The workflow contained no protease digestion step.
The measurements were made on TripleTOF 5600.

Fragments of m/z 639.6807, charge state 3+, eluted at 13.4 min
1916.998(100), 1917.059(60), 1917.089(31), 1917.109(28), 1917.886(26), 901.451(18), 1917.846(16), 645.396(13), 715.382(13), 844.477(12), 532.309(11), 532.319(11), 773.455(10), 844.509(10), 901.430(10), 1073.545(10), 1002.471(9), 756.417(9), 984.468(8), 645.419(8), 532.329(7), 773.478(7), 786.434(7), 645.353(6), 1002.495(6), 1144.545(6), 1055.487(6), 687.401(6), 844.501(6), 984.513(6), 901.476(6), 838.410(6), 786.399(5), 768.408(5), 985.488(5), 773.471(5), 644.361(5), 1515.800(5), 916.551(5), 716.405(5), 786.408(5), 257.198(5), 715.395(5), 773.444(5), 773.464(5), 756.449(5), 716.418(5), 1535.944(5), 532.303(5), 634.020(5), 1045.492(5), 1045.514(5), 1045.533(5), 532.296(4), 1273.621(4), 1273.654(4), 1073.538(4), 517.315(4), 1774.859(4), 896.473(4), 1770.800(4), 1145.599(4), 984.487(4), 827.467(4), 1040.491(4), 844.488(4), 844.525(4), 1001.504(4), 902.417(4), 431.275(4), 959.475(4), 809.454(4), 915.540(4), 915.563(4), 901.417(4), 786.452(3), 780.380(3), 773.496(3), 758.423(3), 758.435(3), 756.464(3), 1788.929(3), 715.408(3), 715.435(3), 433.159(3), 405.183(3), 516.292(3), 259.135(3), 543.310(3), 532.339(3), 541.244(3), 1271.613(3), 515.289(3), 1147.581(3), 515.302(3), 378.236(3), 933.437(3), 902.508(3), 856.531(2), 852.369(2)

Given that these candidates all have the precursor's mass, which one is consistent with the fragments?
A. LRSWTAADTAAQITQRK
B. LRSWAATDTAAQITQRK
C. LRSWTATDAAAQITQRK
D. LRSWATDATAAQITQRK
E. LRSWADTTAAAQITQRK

A
Per candidate, the matched b and y ions number 13 for A, 11 for B, 11 for C, 11 for D and 9 for E.

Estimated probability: 99%
Identified fragments: 431.275 y3 | 532.319 y4 | 645.396 y5 | 773.464 y6 | 844.501 y7 | 915.540 y8 | 543.310 b4 | 644.361 b5 | 715.395 b6 | 786.434 b7 | 901.451 b8 | 1002.495 b9 | 1073.538 b10 | 515.289 y4-17 | 756.449 y6-17 | 378.236 y6-18^2 | 827.467 y7-17 | 768.408 b7-18 | 984.487 b9-18 | 985.488 b9-17 | 758.435 a7